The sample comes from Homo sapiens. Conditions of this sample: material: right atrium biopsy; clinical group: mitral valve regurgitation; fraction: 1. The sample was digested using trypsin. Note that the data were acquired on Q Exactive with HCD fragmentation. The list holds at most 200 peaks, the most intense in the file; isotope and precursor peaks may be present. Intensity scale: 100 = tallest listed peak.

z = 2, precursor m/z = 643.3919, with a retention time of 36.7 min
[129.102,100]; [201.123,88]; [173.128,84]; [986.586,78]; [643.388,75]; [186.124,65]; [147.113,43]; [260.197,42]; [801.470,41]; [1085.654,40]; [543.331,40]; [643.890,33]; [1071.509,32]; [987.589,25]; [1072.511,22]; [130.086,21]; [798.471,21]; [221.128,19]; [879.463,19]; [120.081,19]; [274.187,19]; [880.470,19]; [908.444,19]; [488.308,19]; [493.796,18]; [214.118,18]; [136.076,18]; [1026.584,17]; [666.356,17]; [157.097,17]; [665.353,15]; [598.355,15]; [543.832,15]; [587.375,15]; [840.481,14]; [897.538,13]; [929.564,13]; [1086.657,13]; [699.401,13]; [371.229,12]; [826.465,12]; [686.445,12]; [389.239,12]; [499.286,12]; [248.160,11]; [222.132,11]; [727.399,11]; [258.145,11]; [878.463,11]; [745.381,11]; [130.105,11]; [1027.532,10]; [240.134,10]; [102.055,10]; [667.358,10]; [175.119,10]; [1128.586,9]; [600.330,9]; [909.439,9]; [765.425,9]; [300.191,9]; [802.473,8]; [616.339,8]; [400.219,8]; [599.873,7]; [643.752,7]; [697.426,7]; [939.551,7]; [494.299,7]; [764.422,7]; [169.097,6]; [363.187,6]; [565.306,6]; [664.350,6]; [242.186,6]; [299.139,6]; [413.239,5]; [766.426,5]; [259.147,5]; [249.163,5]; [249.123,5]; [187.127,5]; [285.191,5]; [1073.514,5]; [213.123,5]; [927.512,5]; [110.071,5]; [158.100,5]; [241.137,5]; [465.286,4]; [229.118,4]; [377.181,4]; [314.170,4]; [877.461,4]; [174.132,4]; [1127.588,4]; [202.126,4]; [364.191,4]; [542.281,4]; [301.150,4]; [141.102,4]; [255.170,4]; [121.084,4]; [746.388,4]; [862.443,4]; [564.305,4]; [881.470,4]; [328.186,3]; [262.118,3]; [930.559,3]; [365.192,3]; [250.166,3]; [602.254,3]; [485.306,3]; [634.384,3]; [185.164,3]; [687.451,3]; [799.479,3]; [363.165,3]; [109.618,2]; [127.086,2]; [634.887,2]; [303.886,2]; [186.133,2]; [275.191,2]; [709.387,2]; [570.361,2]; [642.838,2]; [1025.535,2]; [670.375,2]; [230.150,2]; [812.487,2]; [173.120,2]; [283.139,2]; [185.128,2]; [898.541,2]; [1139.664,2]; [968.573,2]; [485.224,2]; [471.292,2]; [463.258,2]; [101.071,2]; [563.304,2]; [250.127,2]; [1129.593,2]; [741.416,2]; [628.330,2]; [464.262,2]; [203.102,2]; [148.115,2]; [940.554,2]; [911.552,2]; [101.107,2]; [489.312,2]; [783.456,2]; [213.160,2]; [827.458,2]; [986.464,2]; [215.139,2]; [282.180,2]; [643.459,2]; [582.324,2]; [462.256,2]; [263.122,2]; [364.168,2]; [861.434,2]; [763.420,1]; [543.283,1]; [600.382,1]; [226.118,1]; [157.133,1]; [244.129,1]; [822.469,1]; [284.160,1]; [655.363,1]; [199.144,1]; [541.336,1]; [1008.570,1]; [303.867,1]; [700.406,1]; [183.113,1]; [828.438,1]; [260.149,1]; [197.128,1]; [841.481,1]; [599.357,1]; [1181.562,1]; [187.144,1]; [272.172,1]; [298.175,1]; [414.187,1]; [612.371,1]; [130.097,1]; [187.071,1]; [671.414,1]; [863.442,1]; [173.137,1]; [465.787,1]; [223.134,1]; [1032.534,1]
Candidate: SLVGKDVVVELK
Confidence: 99%
Modified residues: none | Mass error: +3.1 ppm | Matched intensity: 62% | Backbone bonds with an ion: 11 of 11 | Neutral mass: 1284.769 Da | Order not fixed by the main ion series: none
Identified fragments: y1-H2O = 129.10, b2 = 201.12, a2 = 173.13, y9 = 986.59, prec(2+) = 643.39, internal GK = 186.12, y1 = 147.11, y2 = 260.20, y7 = 801.47, y10 = 1085.65, y10(2+) = 543.33, prec(2+) M+1 = 643.89, y9 M+1 = 987.59, y1-NH3 = 130.09, b8 = 798.47, y4 = 488.31, y9(2+) = 493.80, b10 = 1026.58, internal VG = 157.10, y10(2+) M+1 = 543.83, y5 = 587.38, b9 = 897.54, y8 = 929.56, y10 M+1 = 1086.66, b7 = 699.40, y3-H2O = 371.23, y6 = 686.45, y3 = 389.24, y1-H2O M+1 = 130.11, imm(E) = 102.06, b6 = 600.33, b3 = 300.19, y7 M+1 = 802.47, internal VGKD = 400.22, y11(2+) = 599.87, y9(2+) M+1 = 494.30, y2-H2O = 242.19, internal DVVV = 413.24, internal GK M+1 = 187.13, internal VGK = 285.19, internal VG M+1 = 158.10, y8(2+) = 465.29, internal VE = 229.12, internal DVV = 314.17, a2 M+1 = 174.13, b2 M+1 = 202.13, internal GKD = 301.15, internal VVE = 328.19, y8 M+1 = 930.56, b5 = 485.31, prec-H2O(2+) = 634.38, internal LV-CO = 185.16, y6 M+1 = 687.45, b8 M+1 = 799.48, prec-H2O(2+) M+1 = 634.89, b9 M+1 = 898.54, b11 = 1139.66, y9-H2O = 968.57, y1 M+1 = 148.12, y8-H2O = 911.55, imm(K) = 101.11, y4 M+1 = 489.31, y7-H2O = 783.46, internal LV = 213.16, b3-H2O = 282.18, b6-H2O = 582.32, internal KD = 244.13, internal VV = 199.14, b10-H2O = 1008.57, b7 M+1 = 700.41, b2-H2O = 183.11, y8(2+) M+1 = 465.79